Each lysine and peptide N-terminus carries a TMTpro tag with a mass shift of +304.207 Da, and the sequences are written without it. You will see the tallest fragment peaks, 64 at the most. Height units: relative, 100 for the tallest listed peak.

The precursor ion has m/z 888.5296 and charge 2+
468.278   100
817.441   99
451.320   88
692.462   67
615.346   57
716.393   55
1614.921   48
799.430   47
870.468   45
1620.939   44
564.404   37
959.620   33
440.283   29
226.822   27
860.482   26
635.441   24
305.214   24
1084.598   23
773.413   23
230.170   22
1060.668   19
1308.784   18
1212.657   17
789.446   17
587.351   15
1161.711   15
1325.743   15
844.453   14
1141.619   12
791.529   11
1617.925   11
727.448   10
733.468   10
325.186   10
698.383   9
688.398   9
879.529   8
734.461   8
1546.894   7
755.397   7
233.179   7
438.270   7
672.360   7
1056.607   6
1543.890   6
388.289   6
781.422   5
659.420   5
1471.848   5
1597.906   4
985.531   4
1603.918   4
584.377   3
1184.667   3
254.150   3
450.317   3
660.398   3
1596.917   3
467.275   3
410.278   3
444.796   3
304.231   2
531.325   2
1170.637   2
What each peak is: {"y(1) +K": 451.320, "y(2) +I": 564.404, "y(3) +A": 635.441, "y(4) +G": 692.462, "y(5) +V": 791.529, "y(6) 2+ +P": 444.796, "y(7) +A": 959.620, "y(8) +T": 1060.668, "y(9) +T": 1161.711, "y(10) +F": 1308.784, "b(1) +Y": 468.278, "b(2) +F": 615.346, "b(3) +T": 716.393, "b(4) +T": 817.441, "b(6) +AP": 985.531, "b(7) +V": 1084.598, "b(8) +G": 1141.619, "b(9) +A": 1212.657, "b(10) +I": 1325.743, "b(3)-H2O": 698.383, "b(4)-H2O": 799.430, "b(5)-H2O": 870.468, "a(1)": 440.283, "a(2)": 587.351, "a(3)": 688.398, "a(4)": 789.446, "a(7)": 1056.607, "a(9)": 1184.667, "precursor-H2O 2+": 879.529, "int PVG": 254.150, "int APVG": 325.186, "int PVGAI": 438.270, "intact tag": 305.214}
Rank 1: YFTTAPVGAIK, probability 0.99
PTMs: only the fixed ones
Formula: C72[13C]14H136N14[15N]4O21
Calculated monoisotopic mass: 1775.0479 Da
Backbone bonds with an ion: 10 of 10
Protein match: Probable acetyl-CoA acetyltransferase (Bd2095, Q6MLB9)
Position in protein: 286-296
Precursor neutral mass: 1775.045 Da
Residues whose order the peaks leave open: none

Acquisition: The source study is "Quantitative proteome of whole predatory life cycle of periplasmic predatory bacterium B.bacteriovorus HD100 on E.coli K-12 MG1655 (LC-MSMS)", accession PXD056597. The sample analysed here came from Bdellovibrio bacteriovorus HD100. Protein cleavage by trypsin. The data come from Orbitrap Fusion Lumos.